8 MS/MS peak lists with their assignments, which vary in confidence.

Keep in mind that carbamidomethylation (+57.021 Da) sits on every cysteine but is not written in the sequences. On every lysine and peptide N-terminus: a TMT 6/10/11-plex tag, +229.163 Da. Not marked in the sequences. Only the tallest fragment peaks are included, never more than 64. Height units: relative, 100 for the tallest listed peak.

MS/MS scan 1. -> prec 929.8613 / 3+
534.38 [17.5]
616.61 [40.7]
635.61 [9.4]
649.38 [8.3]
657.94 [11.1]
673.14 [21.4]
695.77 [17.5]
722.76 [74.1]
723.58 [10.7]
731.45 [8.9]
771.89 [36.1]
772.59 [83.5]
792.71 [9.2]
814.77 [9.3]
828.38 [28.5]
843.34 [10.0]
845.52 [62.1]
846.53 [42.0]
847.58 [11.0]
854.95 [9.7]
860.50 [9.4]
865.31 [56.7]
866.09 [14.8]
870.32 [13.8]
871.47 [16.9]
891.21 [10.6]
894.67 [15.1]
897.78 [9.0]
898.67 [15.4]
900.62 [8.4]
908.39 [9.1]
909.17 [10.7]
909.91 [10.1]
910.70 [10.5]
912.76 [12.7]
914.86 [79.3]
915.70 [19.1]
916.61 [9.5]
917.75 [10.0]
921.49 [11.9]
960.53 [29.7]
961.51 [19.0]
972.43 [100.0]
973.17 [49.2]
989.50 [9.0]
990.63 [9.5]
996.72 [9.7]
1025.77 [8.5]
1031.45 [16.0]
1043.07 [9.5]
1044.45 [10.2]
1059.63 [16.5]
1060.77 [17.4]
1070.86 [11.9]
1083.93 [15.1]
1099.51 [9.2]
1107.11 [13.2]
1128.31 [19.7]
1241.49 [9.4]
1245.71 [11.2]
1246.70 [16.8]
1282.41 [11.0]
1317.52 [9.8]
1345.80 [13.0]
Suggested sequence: SAIKEEDLVVWVDPVDGTK
P(correct): 99%
Alternative assignments: none
Monoisotopic mass: 2786.5674 Da
Bonds covered: 7 of 18
Taxon: Rattus norvegicus
Fragment annotation: [(534.38, "y3+"), (616.61, "b7++"), (649.38, "y4+"), (673.14, "y10++ or b8++"), (722.76, "y11++ or b9++"), (731.45, "y5-NH3+"), (771.89, "b10++"), (845.52, "y6+"), (846.53, "y6+ M+1"), (865.31, "b11++"), (914.86, "b12++"), (960.53, "y7+"), (961.51, "y7+ M+1"), (972.43, "b13++"), (1059.63, "y8+"), (1245.71, "y9+")]

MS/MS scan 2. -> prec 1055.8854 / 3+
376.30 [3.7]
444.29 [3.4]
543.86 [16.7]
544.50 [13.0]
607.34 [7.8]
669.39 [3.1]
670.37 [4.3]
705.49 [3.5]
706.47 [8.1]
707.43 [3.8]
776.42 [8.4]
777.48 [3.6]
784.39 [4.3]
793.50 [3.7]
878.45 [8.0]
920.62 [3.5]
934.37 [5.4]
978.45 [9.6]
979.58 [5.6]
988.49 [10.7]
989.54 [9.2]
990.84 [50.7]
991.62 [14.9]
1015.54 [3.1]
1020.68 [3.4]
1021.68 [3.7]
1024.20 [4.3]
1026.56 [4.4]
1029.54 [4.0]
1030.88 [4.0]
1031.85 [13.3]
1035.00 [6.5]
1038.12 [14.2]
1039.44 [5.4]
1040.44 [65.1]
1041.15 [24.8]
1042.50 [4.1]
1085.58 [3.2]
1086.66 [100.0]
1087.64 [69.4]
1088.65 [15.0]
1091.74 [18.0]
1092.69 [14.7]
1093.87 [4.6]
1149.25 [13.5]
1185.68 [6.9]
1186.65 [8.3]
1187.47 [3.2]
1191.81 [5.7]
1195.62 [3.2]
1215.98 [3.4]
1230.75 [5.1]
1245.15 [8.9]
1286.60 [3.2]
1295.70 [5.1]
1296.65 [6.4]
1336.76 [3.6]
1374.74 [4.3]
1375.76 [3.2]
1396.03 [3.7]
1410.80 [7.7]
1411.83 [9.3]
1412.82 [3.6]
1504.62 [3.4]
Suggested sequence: TIYVSGQ[Deamidated]IGM[Oxidation]DPSSGQLVPGGVAEEAK
P(correct): 55%
Alternative assignments: TIYVSGQIGM[Oxidation]DPSSGQ[Deamidated]LVPGGVAEEAK, probability 25%; TIYVSGQIGM[Oxidation]DPSSGQLVPGGVAEEAK as its M+1 isotope, probability 5%
Fragment annotation for the leading candidate: [(376.30, "y1+"), (444.29, "b2+"), (543.86, "y9++"), (607.34, "b3+"), (705.49, "y4+"), (706.47, "b4+"), (707.43, "b4+ M+1"), (776.42, "y5+"), (777.48, "y5+ M+1"), (793.50, "b5+"), (934.37, "b16++"), (989.54, "y8+"), (990.84, "b17++"), (1040.44, "b18++"), (1086.66, "y9+"), (1087.64, "y9+ M+1"), (1185.68, "y10+"), (1186.65, "b22-H2O++"), (1195.62, "b22++"), (1230.75, "y23++"), (1295.70, "b24++"), (1296.65, "b10+"), (1411.83, "b11+"), (1412.82, "b11+ M+1")]

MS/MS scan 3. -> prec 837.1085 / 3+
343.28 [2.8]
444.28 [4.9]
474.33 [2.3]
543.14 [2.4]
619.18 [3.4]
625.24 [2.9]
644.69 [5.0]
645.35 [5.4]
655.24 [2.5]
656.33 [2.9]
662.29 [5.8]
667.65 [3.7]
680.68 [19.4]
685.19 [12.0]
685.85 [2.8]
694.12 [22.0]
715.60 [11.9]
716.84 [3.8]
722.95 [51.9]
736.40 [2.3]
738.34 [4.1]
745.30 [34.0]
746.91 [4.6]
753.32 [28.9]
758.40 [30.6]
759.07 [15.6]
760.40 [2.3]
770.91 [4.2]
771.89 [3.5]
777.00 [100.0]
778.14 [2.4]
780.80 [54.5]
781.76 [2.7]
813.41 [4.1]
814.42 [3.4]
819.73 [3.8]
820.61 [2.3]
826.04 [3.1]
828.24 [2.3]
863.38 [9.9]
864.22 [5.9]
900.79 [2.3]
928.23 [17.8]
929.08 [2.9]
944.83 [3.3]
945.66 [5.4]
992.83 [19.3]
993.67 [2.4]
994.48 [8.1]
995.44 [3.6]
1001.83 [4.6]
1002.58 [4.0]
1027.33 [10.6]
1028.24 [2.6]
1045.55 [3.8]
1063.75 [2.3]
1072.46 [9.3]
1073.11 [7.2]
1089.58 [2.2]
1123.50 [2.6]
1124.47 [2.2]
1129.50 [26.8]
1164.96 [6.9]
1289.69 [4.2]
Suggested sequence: LILDSEEKEPLEECLAY
P(correct): 99%
Alternative assignments: none
Monoisotopic mass: 2508.3075 Da
Bonds covered: 9 of 16
Fragment annotation: [(343.28, "b1+"), (655.24, "y5+"), (685.19, "b8-H2O++"), (694.12, "b8++"), (758.40, "b9++"), (863.38, "b11++"), (928.23, "b12++"), (992.83, "b13++"), (994.48, "y8+"), (995.44, "y8+ M+1"), (1027.33, "y15++"), (1072.46, "b14++"), (1123.50, "y9+"), (1124.47, "y9+ M+1"), (1129.50, "b15++")]

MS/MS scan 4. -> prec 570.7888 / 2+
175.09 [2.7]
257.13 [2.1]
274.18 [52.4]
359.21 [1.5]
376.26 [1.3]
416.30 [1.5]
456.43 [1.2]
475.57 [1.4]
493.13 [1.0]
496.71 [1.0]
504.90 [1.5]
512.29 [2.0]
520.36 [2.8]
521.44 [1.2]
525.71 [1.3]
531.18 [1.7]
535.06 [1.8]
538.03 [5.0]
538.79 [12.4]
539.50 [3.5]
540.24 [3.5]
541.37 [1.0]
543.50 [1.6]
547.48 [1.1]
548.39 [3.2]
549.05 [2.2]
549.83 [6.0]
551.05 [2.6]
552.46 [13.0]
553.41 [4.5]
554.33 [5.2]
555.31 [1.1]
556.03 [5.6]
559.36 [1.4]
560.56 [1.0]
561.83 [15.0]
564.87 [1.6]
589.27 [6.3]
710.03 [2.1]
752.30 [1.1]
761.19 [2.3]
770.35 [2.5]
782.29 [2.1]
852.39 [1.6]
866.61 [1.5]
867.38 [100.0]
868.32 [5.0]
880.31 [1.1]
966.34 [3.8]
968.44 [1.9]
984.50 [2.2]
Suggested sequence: ETEYN[Deamidated]VR
P(correct): 98%
Alternative assignments: none
Monoisotopic mass: 1139.5662 Da
Bonds covered: 5 of 6
Taxon: Rattus norvegicus
Fragment annotation: [(175.09, "y1+"), (257.13, "y2-NH3+"), (274.18, "y2+"), (552.46, "y4+"), (553.41, "y4+ M+1"), (561.83, "parent-H2O++"), (589.27, "b3+"), (752.30, "b4+"), (782.29, "y6+"), (867.38, "b5+"), (868.32, "b5+ M+1"), (966.34, "b6+")]

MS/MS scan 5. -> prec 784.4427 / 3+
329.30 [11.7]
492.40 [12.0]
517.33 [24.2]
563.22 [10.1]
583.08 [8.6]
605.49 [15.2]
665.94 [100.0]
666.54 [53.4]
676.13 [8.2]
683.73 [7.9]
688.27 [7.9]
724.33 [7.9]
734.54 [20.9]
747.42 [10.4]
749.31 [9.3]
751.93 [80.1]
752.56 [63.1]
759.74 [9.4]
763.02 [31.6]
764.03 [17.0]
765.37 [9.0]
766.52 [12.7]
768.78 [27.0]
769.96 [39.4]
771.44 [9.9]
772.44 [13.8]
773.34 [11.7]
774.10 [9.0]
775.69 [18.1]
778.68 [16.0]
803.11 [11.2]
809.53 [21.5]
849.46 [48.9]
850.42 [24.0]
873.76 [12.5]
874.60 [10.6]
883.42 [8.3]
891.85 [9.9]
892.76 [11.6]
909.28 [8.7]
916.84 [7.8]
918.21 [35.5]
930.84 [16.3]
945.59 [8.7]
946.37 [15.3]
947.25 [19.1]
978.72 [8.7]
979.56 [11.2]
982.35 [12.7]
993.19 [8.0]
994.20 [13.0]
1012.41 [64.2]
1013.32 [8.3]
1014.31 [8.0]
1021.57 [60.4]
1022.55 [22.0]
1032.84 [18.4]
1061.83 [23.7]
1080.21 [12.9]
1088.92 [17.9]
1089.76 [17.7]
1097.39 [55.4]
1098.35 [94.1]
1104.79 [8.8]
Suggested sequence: VYIEDGDLIKTEGATLR
P(correct): 99%
Alternative assignments: none
Monoisotopic mass: 2350.3150 Da
Bonds covered: 11 of 16
Taxon: Rattus norvegicus
Fragment annotation: [(329.30, "b1+"), (492.40, "b2+"), (517.33, "y5+"), (605.49, "b3+"), (665.94, "y10++"), (734.54, "b4+"), (747.42, "y7+"), (751.93, "y12++"), (778.68, "parent-H2O+++"), (803.11, "b10++"), (809.53, "y13++"), (849.46, "b5+"), (850.42, "b5+ M+1"), (918.21, "b12++"), (930.84, "y15++"), (982.35, "b14++"), (1012.41, "y16++"), (1021.57, "b7+"), (1022.55, "b7+ M+1"), (1032.84, "b15++"), (1104.79, "y8+")]

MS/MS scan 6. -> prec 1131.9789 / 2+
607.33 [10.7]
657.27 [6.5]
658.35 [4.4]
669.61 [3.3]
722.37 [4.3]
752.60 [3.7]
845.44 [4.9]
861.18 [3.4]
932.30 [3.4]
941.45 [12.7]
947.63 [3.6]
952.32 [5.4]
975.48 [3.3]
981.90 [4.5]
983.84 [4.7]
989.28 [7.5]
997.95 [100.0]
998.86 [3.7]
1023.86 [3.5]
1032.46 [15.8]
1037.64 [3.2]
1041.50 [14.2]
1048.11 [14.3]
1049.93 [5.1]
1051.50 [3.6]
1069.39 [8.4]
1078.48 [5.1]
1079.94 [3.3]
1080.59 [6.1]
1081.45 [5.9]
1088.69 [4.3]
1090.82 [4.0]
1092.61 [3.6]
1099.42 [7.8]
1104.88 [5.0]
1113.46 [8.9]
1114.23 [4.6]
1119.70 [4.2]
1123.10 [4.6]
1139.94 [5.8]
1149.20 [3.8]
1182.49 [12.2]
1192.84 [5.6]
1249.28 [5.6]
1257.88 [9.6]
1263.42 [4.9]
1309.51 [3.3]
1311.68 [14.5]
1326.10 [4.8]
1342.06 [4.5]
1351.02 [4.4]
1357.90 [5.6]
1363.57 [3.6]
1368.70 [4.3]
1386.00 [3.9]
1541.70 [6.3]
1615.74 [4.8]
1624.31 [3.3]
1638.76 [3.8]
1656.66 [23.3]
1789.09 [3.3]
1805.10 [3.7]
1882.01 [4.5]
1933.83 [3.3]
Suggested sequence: TQTDFNDMEDDDPQISY
P(correct): 90%
Alternative assignments: none
Monoisotopic mass: 2261.9473 Da
Bonds covered: 5 of 16
Fragment annotation: [(607.33, "y5+"), (657.27, "b4-H2O+"), (722.37, "y6+"), (952.32, "y8+"), (1051.50, "b7+"), (1123.10, "parent-H2O++"), (1182.49, "b8+"), (1309.51, "y11-H2O+"), (1311.68, "b9+"), (1541.70, "b11+"), (1638.76, "b12-H2O+"), (1656.66, "b12+")]

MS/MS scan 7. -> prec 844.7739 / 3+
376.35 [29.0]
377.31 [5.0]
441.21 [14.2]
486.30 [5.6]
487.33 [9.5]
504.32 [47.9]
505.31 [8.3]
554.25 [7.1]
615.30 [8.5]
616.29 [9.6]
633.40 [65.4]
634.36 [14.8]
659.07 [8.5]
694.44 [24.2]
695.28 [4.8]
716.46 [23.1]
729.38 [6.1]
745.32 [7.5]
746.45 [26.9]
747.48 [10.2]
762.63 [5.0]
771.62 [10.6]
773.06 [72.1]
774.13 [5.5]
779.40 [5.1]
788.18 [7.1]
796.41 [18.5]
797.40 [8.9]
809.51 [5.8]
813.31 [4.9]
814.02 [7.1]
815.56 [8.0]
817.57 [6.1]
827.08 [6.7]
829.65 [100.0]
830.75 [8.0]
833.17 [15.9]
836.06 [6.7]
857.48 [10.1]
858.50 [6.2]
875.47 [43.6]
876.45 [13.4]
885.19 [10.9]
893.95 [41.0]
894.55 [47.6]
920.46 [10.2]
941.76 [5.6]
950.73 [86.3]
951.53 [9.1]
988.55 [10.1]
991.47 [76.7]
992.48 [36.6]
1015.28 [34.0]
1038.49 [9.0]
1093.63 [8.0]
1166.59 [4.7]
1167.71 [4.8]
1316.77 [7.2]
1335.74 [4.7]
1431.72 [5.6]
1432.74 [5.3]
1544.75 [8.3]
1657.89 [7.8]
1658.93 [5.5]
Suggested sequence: STM[Oxidation]EPEAPDLDLIEIEQK
P(correct): 99%
Alternative assignments: none
Monoisotopic mass: 2531.3082 Da
Bonds covered: 11 of 17
Fragment annotation: [(376.35, "y1+"), (377.31, "y1+ M+1"), (486.30, "y2-H2O+"), (487.33, "y2-NH3+"), (504.32, "y2+"), (505.31, "y2+ M+1"), (615.30, "y3-H2O+"), (616.29, "y3-NH3+"), (633.40, "y3+"), (634.36, "y3+ M+1"), (659.07, "b10++"), (694.44, "b4+"), (695.28, "b4+ M+1"), (716.46, "b11++"), (729.38, "y4-NH3+"), (746.45, "y4+"), (747.48, "y4+ M+1"), (762.63, "y11-H2O++"), (771.62, "y11++"), (773.06, "b12++"), (829.65, "b13++"), (857.48, "y5-H2O+"), (875.47, "y5+"), (876.45, "y5+ M+1"), (885.19, "b14-H2O++"), (893.95, "b14++"), (920.46, "b6+"), (950.73, "b15++"), (988.55, "y6+"), (991.47, "b7+"), (992.48, "b7+ M+1"), (1015.28, "b16++"), (1316.77, "b10+"), (1431.72, "b11+"), (1432.74, "b11+ M+1"), (1544.75, "b12+"), (1657.89, "b13+"), (1658.93, "b13+ M+1")]

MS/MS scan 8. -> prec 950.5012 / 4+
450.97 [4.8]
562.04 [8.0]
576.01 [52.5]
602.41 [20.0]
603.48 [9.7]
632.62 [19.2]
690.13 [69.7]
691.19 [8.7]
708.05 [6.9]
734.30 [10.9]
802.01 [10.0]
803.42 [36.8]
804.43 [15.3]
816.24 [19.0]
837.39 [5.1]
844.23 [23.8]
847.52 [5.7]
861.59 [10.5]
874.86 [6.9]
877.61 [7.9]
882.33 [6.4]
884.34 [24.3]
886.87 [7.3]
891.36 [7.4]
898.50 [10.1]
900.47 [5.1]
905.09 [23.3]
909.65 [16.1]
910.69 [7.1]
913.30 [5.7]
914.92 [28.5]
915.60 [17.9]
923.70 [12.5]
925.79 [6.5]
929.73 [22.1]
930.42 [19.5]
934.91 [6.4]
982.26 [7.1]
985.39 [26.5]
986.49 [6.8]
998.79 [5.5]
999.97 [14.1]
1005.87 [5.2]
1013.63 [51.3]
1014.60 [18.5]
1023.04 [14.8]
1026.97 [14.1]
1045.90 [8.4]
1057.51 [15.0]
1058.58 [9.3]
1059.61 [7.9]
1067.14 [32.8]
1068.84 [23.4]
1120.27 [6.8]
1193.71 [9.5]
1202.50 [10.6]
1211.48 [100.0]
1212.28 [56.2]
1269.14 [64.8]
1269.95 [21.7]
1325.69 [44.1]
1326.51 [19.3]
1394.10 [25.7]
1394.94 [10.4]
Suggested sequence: LSGDSNPLHIDPSFASIAGFEKPILHGLCTF
P(correct): 99%
Alternative assignments: none
Monoisotopic mass: 3797.9857 Da
Bonds covered: 15 of 30
Taxon: Rattus norvegicus
Fragment annotation: [(576.01, "b9++"), (602.41, "b4+"), (603.48, "b4+ M+1"), (632.62, "b10++"), (690.13, "b11++"), (708.05, "y10++"), (734.30, "y6+"), (803.42, "b6+"), (804.43, "b6+ M+1"), (847.52, "y7+"), (891.36, "b15++"), (900.47, "b7+"), (929.73, "y23+++"), (934.91, "b16++"), (982.26, "b17-H2O++"), (999.97, "y25+++"), (1013.63, "b8+"), (1014.60, "b8+ M+1"), (1026.97, "b18++"), (1045.90, "y17++"), (1057.51, "y9+"), (1058.58, "y9+ M+1"), (1211.48, "y20++"), (1269.14, "y21++"), (1325.69, "y22++"), (1394.10, "y23++")]

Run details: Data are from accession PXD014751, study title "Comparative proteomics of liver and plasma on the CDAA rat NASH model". Organism: Rattus norvegicus. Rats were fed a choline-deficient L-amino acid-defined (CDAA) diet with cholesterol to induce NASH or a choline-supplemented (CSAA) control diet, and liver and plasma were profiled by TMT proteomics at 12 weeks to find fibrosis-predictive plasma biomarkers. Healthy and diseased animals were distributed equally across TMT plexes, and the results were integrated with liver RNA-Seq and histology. Sample conditions: strain: Han Wistar (RjHan:WI); time: 12 weeks on diet; diet: CDAA and CSAA animals mixed in one TMT plex. Protein digestion was performed with trypsin. Spectra were recorded on Orbitrap Fusion Lumos using CID fragmentation. Fragment tolerance: 0.5 m/z.